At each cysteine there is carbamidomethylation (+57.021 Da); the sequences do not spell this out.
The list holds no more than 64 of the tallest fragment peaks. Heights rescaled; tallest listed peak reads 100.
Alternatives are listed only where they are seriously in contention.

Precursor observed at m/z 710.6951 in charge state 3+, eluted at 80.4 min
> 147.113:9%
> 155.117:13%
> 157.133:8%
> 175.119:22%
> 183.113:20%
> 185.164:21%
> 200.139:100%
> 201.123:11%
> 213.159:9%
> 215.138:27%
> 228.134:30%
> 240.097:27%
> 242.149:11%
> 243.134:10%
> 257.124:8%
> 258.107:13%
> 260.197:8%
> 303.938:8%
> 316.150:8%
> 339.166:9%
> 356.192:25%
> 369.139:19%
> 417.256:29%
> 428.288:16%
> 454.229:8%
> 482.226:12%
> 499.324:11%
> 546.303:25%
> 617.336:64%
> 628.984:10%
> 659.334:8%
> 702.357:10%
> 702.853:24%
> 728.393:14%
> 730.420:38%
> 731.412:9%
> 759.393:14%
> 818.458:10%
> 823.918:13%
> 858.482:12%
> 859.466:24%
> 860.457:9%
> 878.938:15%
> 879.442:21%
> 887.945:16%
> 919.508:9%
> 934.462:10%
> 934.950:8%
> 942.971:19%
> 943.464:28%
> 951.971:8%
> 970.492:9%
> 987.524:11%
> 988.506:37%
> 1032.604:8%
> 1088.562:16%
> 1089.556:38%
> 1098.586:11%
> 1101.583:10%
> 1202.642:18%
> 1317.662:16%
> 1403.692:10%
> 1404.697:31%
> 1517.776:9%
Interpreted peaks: 175.119 y1 +R; 417.256 y4 +GGK; 546.303 y5 +E; 617.336 y6 +A; 730.420 y7 +I; 859.466 y8 +Q[+0.9840]; 988.506 y9 +E; 1089.556 y10 +T; 1202.642 y11 +L; 1317.662 y12 +D; 659.334 y12(2+); 1404.697 y13 +S; 702.853 y13(2+); 1517.776 y14 +I; 759.393 y14(2+); 823.918 y15(2+) +E; 887.945 y16(2+) +Q; 951.971 y17(2+) +Q; 228.134 b2 +NL; 356.192 b3 +Q; 970.492 y9-H2O; 878.938 y16-H2O(2+); 942.971 y17-H2O(2+); 943.464 y17-NH3(2+); 339.166 b3-NH3; 200.139 a2; 183.113 IS-H2O internal; 201.123 IS internal; 215.138 LT internal; 240.097 QE-H2O internal; 242.149 LQ internal; 243.134 EI internal; 257.124 QQ internal; 258.107 QE internal; 316.150 ISD internal; 879.442 y16-H2O(2+) iso1
Peptide candidates:
1. NLQQEISDLTEQ[+0.9840]IAEGGKR - strong, 95%
Mods: deamidation on Q12
Molecular formula: C88H148N26O35
Calculated monoisotopic mass: 2129.0600 Da
Mass error: +1.6 ppm
Explained intensity: 73%
Backbone bonds with an ion: 15 of 18
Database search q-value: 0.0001
Stretches of unproven order: N1-L2, G16-K18

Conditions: In terms of species, the sample is from Mus musculus. Proteolysis was carried out with trypsin. The peptide ions were fragmented by HCD; the mass spectrometer was Q Exactive HF.